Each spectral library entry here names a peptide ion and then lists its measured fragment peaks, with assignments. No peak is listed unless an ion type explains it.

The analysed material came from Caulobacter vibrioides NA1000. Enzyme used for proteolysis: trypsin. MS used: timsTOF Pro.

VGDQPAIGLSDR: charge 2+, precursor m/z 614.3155
#1 377.175;139 y3
#2 382.168;88 b4-H2O
#3 400.180;297 b4
#4 478.758;80 y9²⁺
#5 547.285;458 y5
#6 660.364;372 y6
#7 681.352;119 b7
#8 828.454;1000 y8
#9 1128.568;71 y11
#10 1227.626;460 precursor
Confidence in the match: 99%

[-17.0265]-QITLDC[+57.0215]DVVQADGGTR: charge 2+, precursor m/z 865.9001
#1 390.210;434 y4
#2 505.237;357 y5
#3 554.273;351 b5
#4 576.268;815 y6
#5 694.813;169 y13-NH3²⁺
#6 704.334;1000 y7
#7 803.398;591 y8
#8 902.462;326 y9
#9 928.402;551 b8
#10 1017.495;308 y10
Confidence in the match: 99%